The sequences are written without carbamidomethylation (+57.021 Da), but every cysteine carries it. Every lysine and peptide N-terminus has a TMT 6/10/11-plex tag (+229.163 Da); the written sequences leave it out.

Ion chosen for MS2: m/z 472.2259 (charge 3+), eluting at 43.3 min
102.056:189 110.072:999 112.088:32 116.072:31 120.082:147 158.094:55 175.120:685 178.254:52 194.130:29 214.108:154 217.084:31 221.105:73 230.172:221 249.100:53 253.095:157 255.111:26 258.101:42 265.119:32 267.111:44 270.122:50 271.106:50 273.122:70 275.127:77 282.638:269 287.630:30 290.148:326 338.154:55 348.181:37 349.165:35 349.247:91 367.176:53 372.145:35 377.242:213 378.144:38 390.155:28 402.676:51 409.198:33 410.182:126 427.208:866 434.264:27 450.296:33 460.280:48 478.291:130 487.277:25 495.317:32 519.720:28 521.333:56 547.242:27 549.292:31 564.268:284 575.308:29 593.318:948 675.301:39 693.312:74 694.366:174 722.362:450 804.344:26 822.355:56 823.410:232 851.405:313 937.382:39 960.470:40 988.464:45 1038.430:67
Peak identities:
175.120 → y1 +R
290.148 → y2 +D
427.208 → y3 +H
214.108 → y3++
564.268 → y4 +H
282.638 → y4++
693.312 → y5 +E
822.355 → y6 +E
937.382 → y7 +D
1038.430 → y8 +T
519.720 → y8++
377.242 → b1 +F
478.291 → b2 +T
593.318 → b3 +D
722.362 → b4 +E
851.405 → b5 +E
988.464 → b6 +H
158.094 → y1-NH3
273.122 → y2-NH3
409.198 → y3-H2O
410.182 → y3-NH3
547.242 → y4-NH3
675.301 → y5-H2O
338.154 → y5-H2O++
804.344 → y6-H2O
402.676 → y6-H2O++
460.280 → b2-H2O
575.308 → b3-H2O
349.247 → a1
450.296 → a2
694.366 → a4
823.410 → a5
960.470 → a6
217.084 → internal-TD
249.100 → internal-EH-H2O
253.095 → internal-HD
267.111 → internal-EH
275.127 → internal-HH
390.155 → internal-HHD
102.056 → imm. E
110.072 → imm. H
112.088 → imm. R-NH3
120.082 → imm. F
230.172 → cleaved tag
Peptide candidates:
  FTDEEHHDR	99%
Modified residues: only the fixed ones
Elemental formula: C57[13C]4H88N17[15N]O21
Theoretical neutral mass: 1413.6476 Da
Matched intensity: 91%
Backbone bonds with an ion: 8 of 8
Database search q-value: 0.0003
Organism: Desulfitobacterium hafniense
Cleavage: one end was not made by the enzyme
Stretches of unproven order: none

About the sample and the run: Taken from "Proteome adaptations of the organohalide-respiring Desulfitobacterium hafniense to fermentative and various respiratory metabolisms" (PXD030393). Sample organism: Desulfitobacterium hafniense DCB-2. The sample: strain: DCB-2; material: cells; extract: OFF-Gel peptide fraction; fraction: 02. Peptides were produced with trypsin as the protease. Tandem mass spectra were obtained on Orbitrap Fusion Lumos by means of HCD fragmentation.